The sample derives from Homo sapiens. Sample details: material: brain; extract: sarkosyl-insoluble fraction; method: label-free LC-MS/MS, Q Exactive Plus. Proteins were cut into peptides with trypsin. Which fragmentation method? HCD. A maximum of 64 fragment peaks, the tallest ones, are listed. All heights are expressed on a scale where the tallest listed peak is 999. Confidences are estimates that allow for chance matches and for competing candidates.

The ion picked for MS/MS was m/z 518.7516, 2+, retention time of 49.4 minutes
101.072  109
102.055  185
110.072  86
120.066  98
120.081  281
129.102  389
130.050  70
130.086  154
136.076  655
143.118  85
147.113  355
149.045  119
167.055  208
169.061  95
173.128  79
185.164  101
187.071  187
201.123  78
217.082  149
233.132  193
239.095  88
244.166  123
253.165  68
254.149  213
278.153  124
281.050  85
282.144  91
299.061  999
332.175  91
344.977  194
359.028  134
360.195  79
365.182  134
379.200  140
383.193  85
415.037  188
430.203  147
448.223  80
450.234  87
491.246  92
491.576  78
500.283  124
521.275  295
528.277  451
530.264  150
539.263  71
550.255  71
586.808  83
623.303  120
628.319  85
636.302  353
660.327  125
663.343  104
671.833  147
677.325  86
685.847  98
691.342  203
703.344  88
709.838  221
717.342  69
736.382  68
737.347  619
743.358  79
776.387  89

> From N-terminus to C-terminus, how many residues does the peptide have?
Peptide length = 10 residues.

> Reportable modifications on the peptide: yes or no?
None.

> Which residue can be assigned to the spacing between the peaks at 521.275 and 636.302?
It works out to 115.027, which fits aspartate (D) (residue mass 115.027).

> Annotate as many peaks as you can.
m/z 102.055: a1
m/z 129.102: y1-H2O
m/z 130.086: y1-NH3
m/z 147.113: y1
m/z 169.061: b2-H2O
m/z 187.071: b2
m/z 278.153: y2
m/z 282.144: b3-H2O
m/z 379.200: y3
m/z 383.193: b4-H2O
m/z 450.234: y4
m/z 521.275: y5
m/z 636.302: y6
m/z 737.347: y7

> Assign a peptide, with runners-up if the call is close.
EGITDAATMK [99%]

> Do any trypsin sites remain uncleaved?
Missed cleavages: none.

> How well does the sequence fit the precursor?
Referenced to the computed m/z of 518.7526, the error is -1.9 ppm.

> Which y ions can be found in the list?
y1, y2, y3, y4, y5, y6 and y7.

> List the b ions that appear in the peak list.
b2.